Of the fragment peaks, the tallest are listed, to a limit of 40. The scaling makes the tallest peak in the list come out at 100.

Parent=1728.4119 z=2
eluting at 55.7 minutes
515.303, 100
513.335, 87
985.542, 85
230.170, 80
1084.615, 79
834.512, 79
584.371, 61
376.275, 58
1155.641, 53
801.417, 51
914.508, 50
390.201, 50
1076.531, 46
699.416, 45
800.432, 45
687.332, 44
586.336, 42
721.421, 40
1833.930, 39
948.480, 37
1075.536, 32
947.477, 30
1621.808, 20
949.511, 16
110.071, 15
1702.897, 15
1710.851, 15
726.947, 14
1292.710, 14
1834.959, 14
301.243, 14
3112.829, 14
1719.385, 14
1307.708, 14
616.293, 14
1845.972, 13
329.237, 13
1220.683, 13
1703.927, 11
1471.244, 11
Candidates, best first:
  [+229.1629]-VADALTNAVAHVDDMPN[+0.9840]ALSALSDLHAHK[+229.1629]	0.80
Observed mass: 3454.809 Da
Assignments: 515.303: b(3), 513.335: y(2), 985.542: b(8), 230.170: cleaved tag, 1084.615: b(9), 834.512: y(5), 584.371: y(3), 376.275: y(1), 1155.641: b(10), 914.508: b(7), 699.416: b(5), 586.336: b(4), 721.421: y(4), 1621.808: b(14), 110.071: imm(H), 1292.710: b(11), 1834.959: y(15), 301.243: a(1), 1719.385: parent-H2O++, 1307.708: y(10), 329.237: b(1), 1220.683: y(9), 1703.927: y(14), 1471.244: y(26)++

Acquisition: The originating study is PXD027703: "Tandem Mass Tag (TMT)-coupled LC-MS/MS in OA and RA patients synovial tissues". The specimen is from Homo sapiens. Recorded for this sample: run type: fraction series; material: synovial tissue; mixed groups: rheumatoid arthritis pools and osteoarthritis pools; extract: high pH reversed-phase peptide fraction. enzyme=trypsin. Mass spectrometer Q Exactive, fragmentation HCD.